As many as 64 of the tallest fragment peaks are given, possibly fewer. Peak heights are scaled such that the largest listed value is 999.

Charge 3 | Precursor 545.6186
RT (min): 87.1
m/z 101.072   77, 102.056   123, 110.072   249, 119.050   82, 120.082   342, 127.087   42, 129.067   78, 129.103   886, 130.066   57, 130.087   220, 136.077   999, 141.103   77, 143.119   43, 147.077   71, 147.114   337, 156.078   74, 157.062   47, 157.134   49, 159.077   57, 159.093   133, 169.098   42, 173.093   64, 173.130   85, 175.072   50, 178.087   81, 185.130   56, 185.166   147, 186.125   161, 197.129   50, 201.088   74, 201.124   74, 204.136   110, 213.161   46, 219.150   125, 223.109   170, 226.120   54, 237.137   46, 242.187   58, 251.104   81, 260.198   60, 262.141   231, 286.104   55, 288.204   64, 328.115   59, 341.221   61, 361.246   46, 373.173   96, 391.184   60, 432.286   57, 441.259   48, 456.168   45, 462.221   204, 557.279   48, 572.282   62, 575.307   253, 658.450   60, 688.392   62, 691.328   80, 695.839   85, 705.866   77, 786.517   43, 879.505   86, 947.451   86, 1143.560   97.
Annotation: y1 at 147.114 | y2 at 262.141 | y3 at 391.184 | y4 at 462.221 | y5 at 575.307 | y6 at 688.392 | y10 at 1143.560 | y10^2 at 572.282 | b2 at 251.104 | b8 at 947.451 | y1-18 at 129.103 | y1-17 at 130.087 | y3-18 at 373.173 | a2 at 223.109 | PN[Deamidated]D internal at 328.115 | imm Q at 101.072 | imm E at 102.056 | imm Y at 136.077
Sequences that fit:
#1 YSLKPN[Deamidated]DQILAEDK - 0.65
#2 YSLKPNDQ[Deamidated]ILAEDK - 0.35
Localization is not certain.
From protein: Adenosine kinase (ADK, P55263)
Measured neutral mass: 1633.834 Da

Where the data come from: The sample was taken from Homo sapiens. Sample conditions: method: Q Exactive, LC-MS/MS. The peptides result from digestion with trypsin. Spectra were acquired by HCD fragmentation.